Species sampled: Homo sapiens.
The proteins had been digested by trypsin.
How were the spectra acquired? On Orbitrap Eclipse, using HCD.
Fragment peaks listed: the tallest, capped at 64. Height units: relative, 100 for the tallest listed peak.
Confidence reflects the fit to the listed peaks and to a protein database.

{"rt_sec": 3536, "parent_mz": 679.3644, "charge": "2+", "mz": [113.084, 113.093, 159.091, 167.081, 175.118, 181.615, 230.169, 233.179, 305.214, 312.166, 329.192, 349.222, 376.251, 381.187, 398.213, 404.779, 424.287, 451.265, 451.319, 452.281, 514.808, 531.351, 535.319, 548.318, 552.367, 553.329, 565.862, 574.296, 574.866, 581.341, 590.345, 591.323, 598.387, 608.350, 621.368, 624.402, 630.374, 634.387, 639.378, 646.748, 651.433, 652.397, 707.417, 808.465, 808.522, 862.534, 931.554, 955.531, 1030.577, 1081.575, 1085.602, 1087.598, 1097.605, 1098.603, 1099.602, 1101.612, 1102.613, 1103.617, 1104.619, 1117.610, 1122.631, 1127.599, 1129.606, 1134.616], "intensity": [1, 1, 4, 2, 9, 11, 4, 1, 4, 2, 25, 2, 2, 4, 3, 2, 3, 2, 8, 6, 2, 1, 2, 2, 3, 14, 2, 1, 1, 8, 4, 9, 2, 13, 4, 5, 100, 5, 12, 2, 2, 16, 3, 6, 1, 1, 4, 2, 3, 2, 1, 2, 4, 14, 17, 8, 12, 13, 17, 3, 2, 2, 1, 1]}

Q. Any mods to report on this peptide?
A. Yes, it carries a TMTpro tag on the N-terminus and phosphorylation on S6.

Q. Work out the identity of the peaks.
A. 175.12 y1, 329.19 y3, 452.28 b1, 553.33 b2, 652.40 b3, 862.53 b5, 312.17 y3-NH3, 398.21 y4-H3PO4, 608.35 y6-H3PO4, 707.42 y7-H3PO4, 808.47 y8-H3PO4, 535.32 b2-H2O, 634.39 b3-H2O, 931.55 b6-H3PO4, 424.29 a1, 624.40 a3, 630.37 prec-H3PO4++, 305.21 intact tag

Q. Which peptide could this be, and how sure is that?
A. (+304.21)-FTVPIS(+79.97)PGR (0.99)

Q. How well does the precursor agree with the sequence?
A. The calculated m/z comes out at 679.3636, for an error of +1.1 ppm.

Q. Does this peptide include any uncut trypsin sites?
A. No, none.

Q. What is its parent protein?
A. Protein capicua homolog (CIC, Q96RK0), residues 705 to 713.

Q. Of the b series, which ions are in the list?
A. b1, b2, b3 and b5.